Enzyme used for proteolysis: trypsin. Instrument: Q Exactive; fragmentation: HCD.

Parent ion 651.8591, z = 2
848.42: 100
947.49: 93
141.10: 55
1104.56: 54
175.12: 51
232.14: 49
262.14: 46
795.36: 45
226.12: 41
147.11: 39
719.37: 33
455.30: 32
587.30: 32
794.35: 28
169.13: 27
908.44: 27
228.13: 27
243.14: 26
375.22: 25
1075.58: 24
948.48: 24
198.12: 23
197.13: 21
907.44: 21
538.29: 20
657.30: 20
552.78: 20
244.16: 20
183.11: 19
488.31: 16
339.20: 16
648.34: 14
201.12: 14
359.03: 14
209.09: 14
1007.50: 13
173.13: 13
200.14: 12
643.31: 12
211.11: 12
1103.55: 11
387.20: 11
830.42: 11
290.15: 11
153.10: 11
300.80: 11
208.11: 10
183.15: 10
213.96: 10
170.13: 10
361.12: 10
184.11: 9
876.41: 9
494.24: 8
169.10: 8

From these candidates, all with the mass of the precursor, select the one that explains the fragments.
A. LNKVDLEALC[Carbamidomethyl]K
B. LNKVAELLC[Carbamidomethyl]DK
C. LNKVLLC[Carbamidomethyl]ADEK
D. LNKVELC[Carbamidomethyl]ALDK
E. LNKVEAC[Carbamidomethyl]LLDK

E: LNKVEAC[Carbamidomethyl]LLDK.

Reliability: near certain, 99%
Peak assignments:
mz,ion
147.11,y(1)
262.14,y(2)
375.22,y(3)
488.31,y(4)
648.34,y(5)
719.37,y(6)
848.42,y(7)
947.49,y(8)
1075.58,y(9)
538.29,y(9)(2+)
228.13,b(2)
455.30,b(4)
211.11,b(2)-NH3
339.20,b(3)-NH3
200.14,a(2)
361.12,int(EAC[Carbamidomethyl])